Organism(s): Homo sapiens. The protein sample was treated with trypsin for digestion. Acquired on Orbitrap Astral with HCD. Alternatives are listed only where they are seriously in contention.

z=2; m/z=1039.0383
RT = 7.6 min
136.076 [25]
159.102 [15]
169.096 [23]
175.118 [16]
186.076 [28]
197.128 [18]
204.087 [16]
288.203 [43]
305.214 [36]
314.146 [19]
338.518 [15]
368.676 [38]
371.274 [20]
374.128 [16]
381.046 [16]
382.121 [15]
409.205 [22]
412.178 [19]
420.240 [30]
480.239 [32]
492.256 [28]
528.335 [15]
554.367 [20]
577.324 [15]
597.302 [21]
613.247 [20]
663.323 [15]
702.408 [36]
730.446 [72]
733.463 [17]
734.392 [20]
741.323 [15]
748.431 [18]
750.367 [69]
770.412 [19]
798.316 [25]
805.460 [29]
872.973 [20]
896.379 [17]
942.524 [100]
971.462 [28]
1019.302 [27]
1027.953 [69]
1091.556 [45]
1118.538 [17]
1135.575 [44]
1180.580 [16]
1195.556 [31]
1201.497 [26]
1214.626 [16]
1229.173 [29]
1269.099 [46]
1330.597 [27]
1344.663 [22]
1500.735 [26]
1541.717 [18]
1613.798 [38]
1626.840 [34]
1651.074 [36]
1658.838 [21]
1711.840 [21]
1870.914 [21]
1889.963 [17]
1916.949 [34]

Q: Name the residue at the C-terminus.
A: Arginine [R].

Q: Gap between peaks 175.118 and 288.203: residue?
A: Peak-to-peak difference 113.085; matches leucine or isoleucine (L/I), residue mass 113.084.

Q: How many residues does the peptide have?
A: Residue count: 16.

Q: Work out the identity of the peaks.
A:
y1 +R 175.12
y2 +I 288.20
y6 730.45
y8 +PD 942.52
y11 +NGT 1214.63
b1 +[TMTpro]-D 420.24
b3 +EN 663.32
b4 +S 750.37
b8 1135.58
b8-NH3 1118.54
b10-NH3 1330.60
tag ion 305.21

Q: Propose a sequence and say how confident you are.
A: {"[TMTpro]-DENSINGTPDITVEIR": "very strong, 99%"}

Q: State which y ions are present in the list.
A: y1, y2, y6, y8 and y11.